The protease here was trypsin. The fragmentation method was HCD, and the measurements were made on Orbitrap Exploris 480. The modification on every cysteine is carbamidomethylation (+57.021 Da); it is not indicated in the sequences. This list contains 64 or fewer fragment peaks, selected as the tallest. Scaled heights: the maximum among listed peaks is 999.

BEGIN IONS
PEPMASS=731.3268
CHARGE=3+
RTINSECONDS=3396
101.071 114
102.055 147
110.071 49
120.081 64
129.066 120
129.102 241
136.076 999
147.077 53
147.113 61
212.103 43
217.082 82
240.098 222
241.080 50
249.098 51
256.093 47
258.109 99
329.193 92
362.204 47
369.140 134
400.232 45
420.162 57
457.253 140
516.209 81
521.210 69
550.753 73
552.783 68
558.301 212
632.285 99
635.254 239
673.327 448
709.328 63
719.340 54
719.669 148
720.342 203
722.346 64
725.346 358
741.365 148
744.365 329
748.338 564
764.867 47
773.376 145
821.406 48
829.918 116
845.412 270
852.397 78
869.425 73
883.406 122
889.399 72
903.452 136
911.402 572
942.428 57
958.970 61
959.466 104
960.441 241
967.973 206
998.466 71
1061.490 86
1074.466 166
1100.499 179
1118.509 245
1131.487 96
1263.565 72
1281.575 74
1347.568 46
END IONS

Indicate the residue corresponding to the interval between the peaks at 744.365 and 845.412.
Subtraction gives 101.047, which matches the residue mass of threonine (T) (101.048).

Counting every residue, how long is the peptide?
Residue count: 22.

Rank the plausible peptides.
[Gln->pyro-Glu]-QHGNTGGLYYGTDTADTGAGPR
Confidence: 0.99

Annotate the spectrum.
  329.193 y_3
  400.232 y_4
  457.253 y_5
  558.301 y_6
  673.327 y_7
  744.365 y_8
  845.412 y_9
  960.441 y_10
  1061.490 y_11
  1118.509 y_12
  1281.575 y_13
  249.098 b_2
  420.162 b_4
  521.210 b_5
  635.254 b_7
  748.338 b_8
  911.402 b_9
  1074.466 b_10
  1131.487 b_11
  1347.568 b_13
  942.428 y_10-H2O
  1100.499 y_12-H2O
  550.753 y_12-H2O^2
  1263.565 y_13-H2O
  632.285 y_13-H2O^2
  720.342 a_8
  883.406 a_9
  129.066 internal GA
  217.082 internal TD
  101.071 imm(Q)
  110.071 imm(H)
  136.076 imm(Y)

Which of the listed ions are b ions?
b2, b4, b5, b7, b8, b9, b10, b11 and b13.

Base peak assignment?
The peak at m/z 136.076 is assigned to imm(Y), which represents the immonium ion of tyrosine.

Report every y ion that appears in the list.
y3, y4, y5, y6, y7, y8, y9, y10, y11, y12 and y13.

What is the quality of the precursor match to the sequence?
The calculated value is m/z 731.3262, and the resulting error is +0.9 ppm.